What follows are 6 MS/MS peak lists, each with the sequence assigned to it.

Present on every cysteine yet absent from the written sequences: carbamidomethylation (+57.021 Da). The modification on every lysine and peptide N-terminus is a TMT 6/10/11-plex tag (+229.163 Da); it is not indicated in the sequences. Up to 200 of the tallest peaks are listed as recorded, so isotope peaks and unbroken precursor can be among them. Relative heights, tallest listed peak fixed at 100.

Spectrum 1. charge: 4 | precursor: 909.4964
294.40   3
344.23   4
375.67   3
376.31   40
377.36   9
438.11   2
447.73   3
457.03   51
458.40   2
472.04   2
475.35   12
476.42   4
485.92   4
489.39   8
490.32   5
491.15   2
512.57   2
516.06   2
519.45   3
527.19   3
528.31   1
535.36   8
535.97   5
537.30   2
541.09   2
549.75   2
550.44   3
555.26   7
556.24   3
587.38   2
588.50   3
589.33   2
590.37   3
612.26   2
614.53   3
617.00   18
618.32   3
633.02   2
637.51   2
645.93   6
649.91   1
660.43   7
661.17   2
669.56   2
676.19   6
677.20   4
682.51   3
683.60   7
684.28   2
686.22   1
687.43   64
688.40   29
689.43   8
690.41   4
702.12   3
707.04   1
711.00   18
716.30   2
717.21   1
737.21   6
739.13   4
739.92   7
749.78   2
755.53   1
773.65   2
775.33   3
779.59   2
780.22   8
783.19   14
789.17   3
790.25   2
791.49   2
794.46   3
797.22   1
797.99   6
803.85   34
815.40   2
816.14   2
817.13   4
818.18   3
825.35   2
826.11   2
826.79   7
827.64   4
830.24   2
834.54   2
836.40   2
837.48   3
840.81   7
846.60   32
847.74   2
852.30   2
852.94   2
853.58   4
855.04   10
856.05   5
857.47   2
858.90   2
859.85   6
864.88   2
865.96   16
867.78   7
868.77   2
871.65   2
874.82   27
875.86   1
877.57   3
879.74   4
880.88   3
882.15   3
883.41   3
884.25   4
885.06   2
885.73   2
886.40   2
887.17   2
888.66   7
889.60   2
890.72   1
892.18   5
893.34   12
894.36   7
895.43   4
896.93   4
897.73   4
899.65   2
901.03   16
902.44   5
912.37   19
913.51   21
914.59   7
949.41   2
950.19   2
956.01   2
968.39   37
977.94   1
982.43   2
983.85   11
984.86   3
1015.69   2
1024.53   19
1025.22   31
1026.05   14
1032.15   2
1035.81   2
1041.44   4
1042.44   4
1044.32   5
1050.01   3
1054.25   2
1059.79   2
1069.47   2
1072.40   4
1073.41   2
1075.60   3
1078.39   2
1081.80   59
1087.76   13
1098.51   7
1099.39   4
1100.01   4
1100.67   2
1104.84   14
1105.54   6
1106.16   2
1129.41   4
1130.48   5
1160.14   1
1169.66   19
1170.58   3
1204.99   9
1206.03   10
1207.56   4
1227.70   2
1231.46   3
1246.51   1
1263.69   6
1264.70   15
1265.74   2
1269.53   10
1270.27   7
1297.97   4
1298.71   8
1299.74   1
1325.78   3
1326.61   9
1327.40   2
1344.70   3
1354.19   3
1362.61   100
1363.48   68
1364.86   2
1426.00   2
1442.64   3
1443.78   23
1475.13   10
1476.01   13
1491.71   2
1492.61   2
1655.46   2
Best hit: KPQSAVYSTGSSGILLCEAEGEPQPTIK
Estimated probability: 99%
Mass error: +0.9 ppm | Backbone bonds with an ion: 15 of 27 | Species: Mus musculus
Identified fragments: b22²⁺ = 1362.61, y4 = 687.43, y6²⁺ = 457.03, y1 = 376.31, b15²⁺ = 968.39, y4 M+1 = 688.40, b16²⁺ or y7-NH3 = 1024.53, y6 = 912.37, b7²⁺ = 617.00, b9²⁺ = 711.00, b17²⁺ = 1104.84, b11²⁺ = 783.19, y26²⁺ = 1476.01, b20²⁺ = 1269.53, b24²⁺ = 1475.13, b13²⁺ = 855.04, b19²⁺ = 1204.99, y1 M+1 = 377.36, y2 = 489.39, y10 = 1298.71, y8 = 1098.51, y8 M+1 = 1099.39, y3 = 590.37, y9 = 1227.70, y10 M+1 = 1299.74

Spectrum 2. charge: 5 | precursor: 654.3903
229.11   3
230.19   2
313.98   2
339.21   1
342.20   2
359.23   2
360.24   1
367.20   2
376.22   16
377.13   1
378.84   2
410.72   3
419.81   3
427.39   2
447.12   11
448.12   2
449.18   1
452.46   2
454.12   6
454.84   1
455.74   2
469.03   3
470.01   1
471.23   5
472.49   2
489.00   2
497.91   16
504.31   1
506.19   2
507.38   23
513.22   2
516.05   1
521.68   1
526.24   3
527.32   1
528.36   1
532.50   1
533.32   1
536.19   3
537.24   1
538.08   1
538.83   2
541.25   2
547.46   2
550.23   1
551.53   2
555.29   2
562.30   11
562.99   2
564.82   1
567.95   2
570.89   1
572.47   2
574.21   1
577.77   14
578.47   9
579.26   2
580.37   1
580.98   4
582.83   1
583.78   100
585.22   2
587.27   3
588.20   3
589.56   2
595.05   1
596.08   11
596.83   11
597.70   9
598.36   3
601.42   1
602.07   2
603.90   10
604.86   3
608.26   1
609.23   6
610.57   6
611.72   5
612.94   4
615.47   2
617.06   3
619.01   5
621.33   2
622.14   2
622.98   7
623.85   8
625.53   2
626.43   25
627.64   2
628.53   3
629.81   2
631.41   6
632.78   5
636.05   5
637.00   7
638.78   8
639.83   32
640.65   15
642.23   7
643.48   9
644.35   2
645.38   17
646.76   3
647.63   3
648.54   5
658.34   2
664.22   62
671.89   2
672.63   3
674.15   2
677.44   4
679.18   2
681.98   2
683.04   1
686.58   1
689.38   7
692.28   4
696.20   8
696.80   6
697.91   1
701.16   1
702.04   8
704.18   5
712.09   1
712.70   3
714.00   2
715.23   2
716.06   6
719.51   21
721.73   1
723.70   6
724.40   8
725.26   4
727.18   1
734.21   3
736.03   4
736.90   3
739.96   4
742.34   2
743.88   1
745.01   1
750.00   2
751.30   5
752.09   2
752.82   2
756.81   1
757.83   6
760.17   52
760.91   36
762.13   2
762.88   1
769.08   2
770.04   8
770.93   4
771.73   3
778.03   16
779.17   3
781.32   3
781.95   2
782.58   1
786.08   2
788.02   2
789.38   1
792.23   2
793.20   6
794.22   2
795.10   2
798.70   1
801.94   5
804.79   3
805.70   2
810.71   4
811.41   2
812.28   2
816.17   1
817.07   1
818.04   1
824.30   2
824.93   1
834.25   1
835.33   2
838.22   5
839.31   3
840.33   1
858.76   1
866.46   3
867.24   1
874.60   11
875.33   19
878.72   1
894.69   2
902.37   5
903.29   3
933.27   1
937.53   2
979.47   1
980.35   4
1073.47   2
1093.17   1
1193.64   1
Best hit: NYSMIVNNLLKPISVESSSKK
Estimated probability: 99%
Mass error: +2.1 ppm | Backbone bonds with an ion: 9 of 20 | Species: Mus musculus
Identified fragments: b8²⁺ or b11³⁺ = 583.78, y12³⁺ = 664.22, y10²⁺ = 760.17, b9²⁺ = 639.83, y11³⁺ = 626.43, b2 = 507.38, b11²⁺ = 875.33, y1 = 376.22, y5²⁺ = 497.91, y15³⁺ = 778.03, y6²⁺ = 562.30, y13³⁺ = 702.04, y1 M+1 = 377.13

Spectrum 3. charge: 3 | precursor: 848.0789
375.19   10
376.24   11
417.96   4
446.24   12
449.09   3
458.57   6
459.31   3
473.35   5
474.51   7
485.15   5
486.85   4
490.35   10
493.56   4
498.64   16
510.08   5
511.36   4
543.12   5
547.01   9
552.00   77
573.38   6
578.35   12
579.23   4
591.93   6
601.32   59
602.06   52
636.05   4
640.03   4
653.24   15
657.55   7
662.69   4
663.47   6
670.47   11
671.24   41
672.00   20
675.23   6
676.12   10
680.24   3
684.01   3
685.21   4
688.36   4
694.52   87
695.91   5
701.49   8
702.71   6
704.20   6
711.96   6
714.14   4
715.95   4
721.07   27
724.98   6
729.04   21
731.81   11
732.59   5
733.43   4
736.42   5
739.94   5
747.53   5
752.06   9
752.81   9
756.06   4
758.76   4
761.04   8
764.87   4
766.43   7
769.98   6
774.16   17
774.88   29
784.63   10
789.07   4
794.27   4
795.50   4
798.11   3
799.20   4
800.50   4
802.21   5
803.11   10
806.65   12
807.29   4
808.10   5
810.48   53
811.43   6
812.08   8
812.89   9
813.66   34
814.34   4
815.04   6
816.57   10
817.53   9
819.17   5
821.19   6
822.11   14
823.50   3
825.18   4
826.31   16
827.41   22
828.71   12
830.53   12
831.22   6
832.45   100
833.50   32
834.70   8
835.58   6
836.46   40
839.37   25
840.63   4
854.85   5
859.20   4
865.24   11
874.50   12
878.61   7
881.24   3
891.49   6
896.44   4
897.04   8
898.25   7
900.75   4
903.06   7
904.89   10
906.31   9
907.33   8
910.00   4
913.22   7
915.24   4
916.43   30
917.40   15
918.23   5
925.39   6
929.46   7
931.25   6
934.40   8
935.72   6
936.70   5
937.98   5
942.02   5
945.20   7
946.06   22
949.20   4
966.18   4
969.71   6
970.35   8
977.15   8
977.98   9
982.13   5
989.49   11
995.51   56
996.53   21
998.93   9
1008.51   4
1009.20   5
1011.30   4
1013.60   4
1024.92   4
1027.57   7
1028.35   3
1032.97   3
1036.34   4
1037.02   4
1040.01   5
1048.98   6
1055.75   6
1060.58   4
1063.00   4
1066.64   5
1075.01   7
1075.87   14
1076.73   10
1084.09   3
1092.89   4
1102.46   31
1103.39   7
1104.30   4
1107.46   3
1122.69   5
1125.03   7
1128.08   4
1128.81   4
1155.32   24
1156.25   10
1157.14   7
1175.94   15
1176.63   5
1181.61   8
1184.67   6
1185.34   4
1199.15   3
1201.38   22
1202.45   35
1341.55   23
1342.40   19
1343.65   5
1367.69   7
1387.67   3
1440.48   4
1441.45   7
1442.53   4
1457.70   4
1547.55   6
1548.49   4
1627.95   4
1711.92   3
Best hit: DSNGEALWVWCYPSTTASLR
Estimated probability: 99%
Mass error: -0.5 ppm | Backbone bonds with an ion: 12 of 19 | Species: Mus musculus
Identified fragments: y8 = 832.45, b10²⁺ = 694.52, b8²⁺ = 552.00, b9²⁺ = 601.32, y9 = 995.51, y11²⁺ = 671.24, y13²⁺ = 813.66, y8 M+1 = 833.50, b8 = 1102.46, b7 = 916.43, y12²⁺ = 721.07, y10 = 1155.32, y11 = 1341.55, b9 = 1201.38, y9 M+1 = 996.53, y11 M+1 = 1342.40, b11²⁺ = 774.16, b7 M+1 = 917.40, y10²⁺ = 578.35, y4 = 446.24, b15-H2O²⁺ = 989.49, y10 M+1 = 1156.25, b6 = 803.11, b13²⁺ = 904.89, y3 = 375.19, y5 = 547.01, y17²⁺ or b15²⁺ = 998.93, y15²⁺ = 906.31, b8 M+1 = 1103.39, b11 = 1547.55, b11 M+1 = 1548.49, b10 = 1387.67

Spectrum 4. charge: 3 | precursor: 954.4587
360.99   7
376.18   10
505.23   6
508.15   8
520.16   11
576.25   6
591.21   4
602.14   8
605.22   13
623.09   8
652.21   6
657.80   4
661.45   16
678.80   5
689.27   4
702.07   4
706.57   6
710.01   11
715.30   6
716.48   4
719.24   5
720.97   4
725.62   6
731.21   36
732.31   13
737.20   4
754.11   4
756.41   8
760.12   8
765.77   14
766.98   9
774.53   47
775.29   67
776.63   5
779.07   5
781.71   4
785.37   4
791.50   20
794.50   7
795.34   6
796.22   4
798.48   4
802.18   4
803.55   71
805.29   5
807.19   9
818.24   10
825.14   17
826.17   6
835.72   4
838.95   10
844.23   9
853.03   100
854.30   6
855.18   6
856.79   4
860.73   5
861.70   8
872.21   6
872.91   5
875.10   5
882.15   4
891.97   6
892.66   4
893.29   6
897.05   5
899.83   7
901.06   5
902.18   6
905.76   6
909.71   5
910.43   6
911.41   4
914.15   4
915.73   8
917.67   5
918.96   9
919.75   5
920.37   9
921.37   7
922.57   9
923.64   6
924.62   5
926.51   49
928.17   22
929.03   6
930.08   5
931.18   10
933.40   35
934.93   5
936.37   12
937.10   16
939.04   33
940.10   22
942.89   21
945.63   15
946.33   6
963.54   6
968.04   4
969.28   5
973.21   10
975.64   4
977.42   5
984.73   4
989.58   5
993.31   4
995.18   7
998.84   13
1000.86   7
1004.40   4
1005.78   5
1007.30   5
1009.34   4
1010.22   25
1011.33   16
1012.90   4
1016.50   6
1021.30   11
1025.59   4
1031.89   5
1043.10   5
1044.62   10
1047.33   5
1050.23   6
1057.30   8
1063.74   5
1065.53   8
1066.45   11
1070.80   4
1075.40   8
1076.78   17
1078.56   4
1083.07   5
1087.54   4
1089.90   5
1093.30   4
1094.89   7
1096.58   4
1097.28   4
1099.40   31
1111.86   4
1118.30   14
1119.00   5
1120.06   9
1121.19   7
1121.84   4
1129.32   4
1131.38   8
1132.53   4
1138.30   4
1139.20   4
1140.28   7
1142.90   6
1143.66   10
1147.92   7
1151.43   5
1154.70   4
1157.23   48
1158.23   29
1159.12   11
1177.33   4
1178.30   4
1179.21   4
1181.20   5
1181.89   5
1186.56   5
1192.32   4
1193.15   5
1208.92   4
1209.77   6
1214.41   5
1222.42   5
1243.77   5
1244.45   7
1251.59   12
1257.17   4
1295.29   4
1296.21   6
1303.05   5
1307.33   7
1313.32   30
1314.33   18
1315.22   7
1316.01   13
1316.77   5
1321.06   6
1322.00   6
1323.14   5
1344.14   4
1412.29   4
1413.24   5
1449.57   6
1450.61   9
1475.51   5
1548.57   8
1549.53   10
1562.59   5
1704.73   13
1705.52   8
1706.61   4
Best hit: QFLISMENEQVGVFANDSDFEGR
Estimated probability: 99%
Mass error: +0.1 ppm | Backbone bonds with an ion: 14 of 22 | Species: Mus musculus
Identified fragments: b13²⁺ = 853.03, b12²⁺ = 803.55, b11²⁺ = 775.29, b14²⁺ = 926.51, y10 = 1157.23, b4 = 731.21, y8 = 939.04, y12 = 1313.32, y10 M+1 = 1158.23, y9 = 1010.22, y8 M+1 = 940.10, y12 M+1 = 1314.33, b17²⁺ = 1076.78, y7 = 825.14, y9 M+1 = 1011.33, b11-H2O²⁺ = 765.77, b13 = 1704.73, b4 M+1 = 732.31, y6 = 710.01, b5 = 818.24, y7-H2O = 807.19, b18²⁺ = 1120.06, b11 = 1548.57, y4 = 508.15, y5 = 623.09, y3 = 360.99, b10 = 1449.57, b8 = 1192.32

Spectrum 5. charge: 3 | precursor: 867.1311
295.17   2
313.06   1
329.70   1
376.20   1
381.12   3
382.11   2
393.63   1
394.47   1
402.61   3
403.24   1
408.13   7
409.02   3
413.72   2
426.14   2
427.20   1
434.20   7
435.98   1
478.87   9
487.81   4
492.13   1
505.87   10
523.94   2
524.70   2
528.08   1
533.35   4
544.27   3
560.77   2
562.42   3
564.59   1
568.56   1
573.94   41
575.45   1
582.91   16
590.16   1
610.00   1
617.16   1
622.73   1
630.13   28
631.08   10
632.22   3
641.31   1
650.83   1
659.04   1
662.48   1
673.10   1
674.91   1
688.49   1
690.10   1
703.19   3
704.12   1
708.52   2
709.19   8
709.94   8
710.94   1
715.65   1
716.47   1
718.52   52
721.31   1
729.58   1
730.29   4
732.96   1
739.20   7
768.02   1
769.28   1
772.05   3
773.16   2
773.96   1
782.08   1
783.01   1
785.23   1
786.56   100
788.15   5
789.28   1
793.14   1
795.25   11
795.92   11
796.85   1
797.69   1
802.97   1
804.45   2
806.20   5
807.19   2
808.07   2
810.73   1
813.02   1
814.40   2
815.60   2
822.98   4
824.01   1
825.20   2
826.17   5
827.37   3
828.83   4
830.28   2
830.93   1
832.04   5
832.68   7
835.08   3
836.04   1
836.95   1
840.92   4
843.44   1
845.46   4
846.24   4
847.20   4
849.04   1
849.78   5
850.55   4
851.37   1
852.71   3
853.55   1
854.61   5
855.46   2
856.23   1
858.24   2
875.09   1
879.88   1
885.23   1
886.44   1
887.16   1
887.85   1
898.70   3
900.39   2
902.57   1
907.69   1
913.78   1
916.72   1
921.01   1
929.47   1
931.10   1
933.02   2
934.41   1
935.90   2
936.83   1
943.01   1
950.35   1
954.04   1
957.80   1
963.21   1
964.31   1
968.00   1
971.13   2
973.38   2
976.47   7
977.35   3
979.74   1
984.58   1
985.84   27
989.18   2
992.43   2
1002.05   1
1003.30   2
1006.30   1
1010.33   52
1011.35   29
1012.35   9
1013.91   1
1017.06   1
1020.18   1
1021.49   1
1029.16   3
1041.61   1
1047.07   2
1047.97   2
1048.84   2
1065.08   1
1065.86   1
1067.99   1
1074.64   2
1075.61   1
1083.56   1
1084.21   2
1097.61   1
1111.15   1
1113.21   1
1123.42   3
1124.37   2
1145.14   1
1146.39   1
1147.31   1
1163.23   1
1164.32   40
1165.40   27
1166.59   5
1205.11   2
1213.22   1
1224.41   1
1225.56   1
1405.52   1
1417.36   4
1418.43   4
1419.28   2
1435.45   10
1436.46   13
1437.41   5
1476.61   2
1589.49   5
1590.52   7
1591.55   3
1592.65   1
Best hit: TATSITCTVPGGTLPSPVPVCVR
Estimated probability: 99%
Mass error: +0.1 ppm | Backbone bonds with an ion: 8 of 22 | Species: Mus musculus
Identified fragments: b14-H2O²⁺ = 786.56, y14²⁺ = 718.52, y9 = 1010.33, b9 = 1164.32, y9 M+1 = 1011.35, y5 = 630.13, b9 M+1 = 1165.40, b18²⁺ = 985.84, b9²⁺ = 582.91, b14²⁺ = 795.25, y5 M+1 = 631.08, y9²⁺ = 505.87, y14 = 1435.45, y14-H2O²⁺ = 709.19, y3 = 434.20, y7 = 826.17, b5 = 703.19, y10 = 1123.42, b17²⁺ = 935.90, y10 M+1 = 1124.37, y9-H2O = 992.43, b13 = 1476.61, b5 M+1 = 704.12

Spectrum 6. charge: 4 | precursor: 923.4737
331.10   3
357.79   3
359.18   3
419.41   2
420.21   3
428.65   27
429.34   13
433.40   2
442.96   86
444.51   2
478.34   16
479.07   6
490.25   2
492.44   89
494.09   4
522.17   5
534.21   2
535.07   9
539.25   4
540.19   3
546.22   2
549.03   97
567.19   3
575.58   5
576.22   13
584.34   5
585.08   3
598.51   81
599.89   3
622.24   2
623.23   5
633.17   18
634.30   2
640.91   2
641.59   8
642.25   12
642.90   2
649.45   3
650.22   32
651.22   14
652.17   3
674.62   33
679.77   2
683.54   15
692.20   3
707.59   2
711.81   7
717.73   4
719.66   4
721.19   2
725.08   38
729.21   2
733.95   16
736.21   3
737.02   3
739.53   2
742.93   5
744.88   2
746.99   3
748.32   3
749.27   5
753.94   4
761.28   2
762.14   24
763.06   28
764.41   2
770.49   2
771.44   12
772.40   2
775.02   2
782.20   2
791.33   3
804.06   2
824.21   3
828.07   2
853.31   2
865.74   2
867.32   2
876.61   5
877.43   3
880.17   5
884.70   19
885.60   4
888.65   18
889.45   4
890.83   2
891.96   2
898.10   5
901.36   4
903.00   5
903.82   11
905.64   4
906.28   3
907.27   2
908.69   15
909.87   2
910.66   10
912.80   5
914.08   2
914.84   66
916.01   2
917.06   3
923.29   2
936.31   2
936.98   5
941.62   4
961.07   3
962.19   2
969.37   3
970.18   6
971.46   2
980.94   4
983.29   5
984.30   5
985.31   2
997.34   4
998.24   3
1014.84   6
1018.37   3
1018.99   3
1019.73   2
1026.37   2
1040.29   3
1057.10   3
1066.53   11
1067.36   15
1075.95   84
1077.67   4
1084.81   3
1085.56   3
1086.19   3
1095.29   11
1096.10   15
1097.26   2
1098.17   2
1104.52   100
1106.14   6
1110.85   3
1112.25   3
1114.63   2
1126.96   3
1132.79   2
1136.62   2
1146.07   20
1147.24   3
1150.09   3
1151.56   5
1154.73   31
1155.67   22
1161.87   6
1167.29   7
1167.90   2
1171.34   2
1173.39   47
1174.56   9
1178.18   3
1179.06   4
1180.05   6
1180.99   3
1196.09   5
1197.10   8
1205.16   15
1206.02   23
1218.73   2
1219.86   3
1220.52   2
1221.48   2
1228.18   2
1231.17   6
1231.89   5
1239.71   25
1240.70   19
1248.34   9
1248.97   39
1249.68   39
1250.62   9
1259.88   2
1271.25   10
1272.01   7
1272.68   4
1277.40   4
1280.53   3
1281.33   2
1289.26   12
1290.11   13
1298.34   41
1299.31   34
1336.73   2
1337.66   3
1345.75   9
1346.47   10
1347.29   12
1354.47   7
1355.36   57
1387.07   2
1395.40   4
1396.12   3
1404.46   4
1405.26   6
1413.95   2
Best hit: EYQPHVIVSTTGPNPFNTLTDRELEEYRR
Estimated probability: 99%
Mass error: +0.4 ppm | Backbone bonds with an ion: 12 of 28 | Species: Mus musculus
Identified fragments: y18²⁺ = 1104.52, b7²⁺ = 549.03, b6²⁺ = 492.44, b5²⁺ = 442.96, y17²⁺ = 1075.95, b8²⁺ = 598.51, y22²⁺ = 1298.34, y21²⁺ = 1248.97, b3 = 650.22, y19²⁺ = 1154.73, y21-H2O²⁺ = 1239.71, b3 M+1 = 651.22, b12²⁺ = 771.44, b9²⁺ = 642.25, y22-H2O²⁺ = 1289.26, y23³⁺ = 903.82, y17-H2O²⁺ or b26³⁺ = 1066.53, b21²⁺ = 1271.25, y23-H2O²⁺ = 1345.75, y4 = 623.23, b1 = 359.18

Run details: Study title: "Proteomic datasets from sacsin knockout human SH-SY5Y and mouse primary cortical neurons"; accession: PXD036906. The sample was prepared from Mus musculus. Proteins were digested with trypsin. Peptides were fragmented with CID. MS2 resolution: low (0.5 m/z tolerance).